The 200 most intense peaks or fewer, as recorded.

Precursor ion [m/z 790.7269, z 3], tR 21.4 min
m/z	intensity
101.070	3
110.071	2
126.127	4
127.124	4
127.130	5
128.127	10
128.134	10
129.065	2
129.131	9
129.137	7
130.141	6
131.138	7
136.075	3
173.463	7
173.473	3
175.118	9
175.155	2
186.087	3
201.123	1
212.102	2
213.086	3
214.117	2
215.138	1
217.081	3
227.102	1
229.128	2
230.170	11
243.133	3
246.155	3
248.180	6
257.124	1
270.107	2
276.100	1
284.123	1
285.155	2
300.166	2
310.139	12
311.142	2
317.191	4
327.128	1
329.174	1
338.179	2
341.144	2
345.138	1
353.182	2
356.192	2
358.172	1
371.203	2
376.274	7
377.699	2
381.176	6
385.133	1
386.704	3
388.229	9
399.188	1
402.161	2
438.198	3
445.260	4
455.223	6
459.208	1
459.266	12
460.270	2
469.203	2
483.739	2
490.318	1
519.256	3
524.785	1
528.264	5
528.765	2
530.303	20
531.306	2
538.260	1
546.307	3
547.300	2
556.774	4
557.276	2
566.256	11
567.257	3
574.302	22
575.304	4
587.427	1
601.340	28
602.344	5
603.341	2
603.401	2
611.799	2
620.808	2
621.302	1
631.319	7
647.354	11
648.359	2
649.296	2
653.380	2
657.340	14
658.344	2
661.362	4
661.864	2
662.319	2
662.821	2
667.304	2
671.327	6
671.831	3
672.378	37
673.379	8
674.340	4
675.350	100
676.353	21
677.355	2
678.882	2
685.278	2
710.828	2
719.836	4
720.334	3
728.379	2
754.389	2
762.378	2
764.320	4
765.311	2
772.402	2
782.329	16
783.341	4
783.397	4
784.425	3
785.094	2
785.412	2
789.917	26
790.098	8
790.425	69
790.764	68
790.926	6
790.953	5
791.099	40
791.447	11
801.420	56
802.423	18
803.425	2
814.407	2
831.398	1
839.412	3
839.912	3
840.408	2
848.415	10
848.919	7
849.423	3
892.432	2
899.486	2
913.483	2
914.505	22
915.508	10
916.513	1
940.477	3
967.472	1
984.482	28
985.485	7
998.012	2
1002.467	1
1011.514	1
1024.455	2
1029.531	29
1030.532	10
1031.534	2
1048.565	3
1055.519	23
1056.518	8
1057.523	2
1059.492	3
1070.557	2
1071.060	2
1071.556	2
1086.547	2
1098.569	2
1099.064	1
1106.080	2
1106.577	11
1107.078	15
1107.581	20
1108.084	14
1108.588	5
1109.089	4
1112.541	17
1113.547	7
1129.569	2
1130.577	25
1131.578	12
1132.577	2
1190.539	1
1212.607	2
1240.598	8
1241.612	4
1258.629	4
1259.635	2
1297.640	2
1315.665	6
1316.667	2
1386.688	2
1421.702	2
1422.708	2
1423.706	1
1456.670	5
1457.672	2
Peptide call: (+229.16)-SQETPPDAGQTDIEAAAAAAAR
How sure: secure
Modified residues: a TMT 6/10/11-plex tag on the N-terminus
Mass error: -3.1 ppm
Organism: Chaetomium thermophilum
Residues the ladder does not order: S1-Q2, P6-D7
Identified fragments: Imm-Q (101.070), reporter (126.127), reporter (127.124), reporter (127.130), reporter (128.127), reporter (128.134), internal AG (129.065), reporter (129.131), reporter (129.137), reporter (130.141), reporter (131.138), y(1) (175.118), internal GQ (186.087), internal PD (213.086), internal AAA (214.117), internal IE-CO (215.138), internal TD (217.081), y(2)-NH3 (229.128), tag ion (230.170), internal IE (243.133), y(2) (246.155), internal AGQ (257.124), internal PDA (284.123), internal AAAA (285.155), y(3)-NH3 (300.166), internal PPD (310.139), internal PPD M+1 (311.142), y(3) (317.191), internal QTD-H2O (327.128), internal PDAG (341.144), internal QTD (345.138), internal AGQT (358.172), y(4)-NH3 (371.203), internal PPDA (381.176), y(4) (388.229), internal GQTD (402.161), internal PPDAG (438.198), b(2) (445.260), internal TDIE (459.208), y(5) (459.266), y(5) M+1 (460.270), internal PDAGQ (469.203), y(6) (530.303), y(6) M+1 (531.306), a(3) (546.307), internal PPDAGQ (566.256), internal PPDAGQ M+1 (567.257), b(3) (574.302), b(3) M+1 (575.304), y(7) (601.340), y(7) M+1 (602.344), y(13)-NH3 2+ (621.302), a(4) (647.354), a(4) M+1 (648.359), b(4)-H2O (657.340), b(4)-H2O M+1 (658.344), y(8) (672.378), y(8) M+1 (673.379), b(4) (675.350), b(4) M+1 (676.353), b(4) M+2 (677.355), b(5)-H2O (754.389), b(5) (772.402), y(9) (801.420), y(9) M+1 (802.423), y(9) M+2 (803.425), y(18)-H2O 2+ (839.412), y(18)-H2O 2+ M+1 (839.912), y(18)-H2O 2+ M+2 (840.408), y(18) 2+ (848.415), y(18) 2+ M+1 (848.919), y(18) 2+ M+2 (849.423), y(10) (914.505), y(10) M+1 (915.508), y(10) M+2 (916.513), b(7) (984.482), b(7) M+1 (985.485), y(11)-H2O (1011.514), y(11) (1029.531), y(11) M+1 (1030.532), y(11) M+2 (1031.534), b(8) (1055.519), b(8) M+1 (1056.518), b(8) M+2 (1057.523), b(9) (1112.541), b(9) M+1 (1113.547), y(12) (1130.577), y(12) M+1 (1131.578), y(12) M+2 (1132.577), a(10) (1212.607), b(10) (1240.598), b(10) M+1 (1241.612), y(13) (1258.629), y(13) M+1 (1259.635), y(14)-H2O (1297.640), y(14) (1315.665), y(14) M+1 (1316.667), y(15) (1386.688), b(12) (1456.670), b(12) M+1 (1457.672)

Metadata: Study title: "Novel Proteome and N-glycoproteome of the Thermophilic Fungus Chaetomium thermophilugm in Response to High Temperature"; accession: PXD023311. Biological source: Thermochaetoides thermophila. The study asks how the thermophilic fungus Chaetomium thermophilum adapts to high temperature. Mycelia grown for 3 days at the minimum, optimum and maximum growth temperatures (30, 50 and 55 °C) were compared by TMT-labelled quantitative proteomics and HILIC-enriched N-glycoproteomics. Sample conditions: strain: CGMCC 3.17990; material: mycelium; medium: CCM medium; time: 3 days growth; temperature: 30, 50 and 55 °C mixed in one TMT set; fraction: 2. Protease for the digest: trypsin. The instrument in this experiment was Q Exactive Plus; ions were fragmented by HCD.